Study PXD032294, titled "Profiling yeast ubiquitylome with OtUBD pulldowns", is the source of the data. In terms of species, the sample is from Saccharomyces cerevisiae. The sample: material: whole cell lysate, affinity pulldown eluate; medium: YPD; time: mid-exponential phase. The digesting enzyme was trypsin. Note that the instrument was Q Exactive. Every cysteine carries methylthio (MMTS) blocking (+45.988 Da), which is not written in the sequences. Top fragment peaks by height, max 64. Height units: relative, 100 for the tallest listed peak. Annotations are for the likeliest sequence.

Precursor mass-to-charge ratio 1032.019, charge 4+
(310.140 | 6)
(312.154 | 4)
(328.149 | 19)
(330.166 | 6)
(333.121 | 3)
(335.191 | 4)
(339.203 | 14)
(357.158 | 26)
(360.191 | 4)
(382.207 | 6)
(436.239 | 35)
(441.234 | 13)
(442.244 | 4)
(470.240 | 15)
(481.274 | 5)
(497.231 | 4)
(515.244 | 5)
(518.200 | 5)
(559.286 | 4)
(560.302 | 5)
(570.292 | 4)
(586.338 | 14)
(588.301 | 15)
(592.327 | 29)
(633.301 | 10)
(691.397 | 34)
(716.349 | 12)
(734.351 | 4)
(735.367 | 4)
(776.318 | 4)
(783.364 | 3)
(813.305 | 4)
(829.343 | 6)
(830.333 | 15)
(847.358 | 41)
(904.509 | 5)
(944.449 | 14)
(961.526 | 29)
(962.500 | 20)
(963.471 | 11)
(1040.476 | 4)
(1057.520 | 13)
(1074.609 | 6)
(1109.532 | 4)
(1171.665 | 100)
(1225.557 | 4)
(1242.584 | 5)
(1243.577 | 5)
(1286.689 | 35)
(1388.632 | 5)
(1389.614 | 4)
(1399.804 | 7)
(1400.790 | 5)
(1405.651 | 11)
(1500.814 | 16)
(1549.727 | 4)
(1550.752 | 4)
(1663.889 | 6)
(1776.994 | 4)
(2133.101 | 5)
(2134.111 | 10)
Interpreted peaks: 310.140 = int(PTE-H2O); 312.154 = b3-H2O+; 328.149 = int(PTE); 330.166 = b3+; 333.121 = int(NAM(+15.99)); 335.191 = y3+; 339.203 = int(PLQ); 357.158 = int(PMQ); 382.207 = int(PLGN); 436.239 = y4+; 441.234 = int(PTEL); 470.240 = int(PMQL); 481.274 = y10++; 497.231 = b5-H2O+; 515.244 = b5+; 559.286 = int(PLQGY); 586.338 = y12++; 588.301 = int(PTELF); 592.327 = y6+; 633.301 = int(PMQLY); 691.397 = y7+; 734.351 = int(PMQLYT); 776.318 = b7+; 783.364 = b8-CH4SO+; 829.343 = b8-H2O+; 830.333 = b8-NH3+; 847.358 = b8+; 904.509 = y9+; 961.526 = y10+; 1040.476 = b10-NH3+; 1074.609 = y11+; 1171.665 = y12+; 1225.557 = b12-NH3+; 1242.584 = b12+; 1243.577 = b12+ M+1; 1286.689 = y13+; 1388.632 = b13-NH3+; 1405.651 = b13+; 1500.814 = y15+; 1663.889 = y16+; 1776.994 = y17+; 2133.101 = y20+; 2134.111 = y20+ M+1
Assignment: DTLNAM(+15.99)NAPLQGYPTELFPMQLYTLDPLGNVVGVTSTK (near certain, 99%)
Modified residues: oxidation on M6
Elemental formula: C184H290N44O59S2
Matched intensity: 82%
Species: Saccharomyces cerevisiae
Measured neutral mass: 4124.047 Da
Residues whose order the peaks leave open: D1-L3, N4-A5, M6-N7, P9-G12, P14-F18, P19-Q21, T24-L25, N30-V31, G33-V34, S36-K38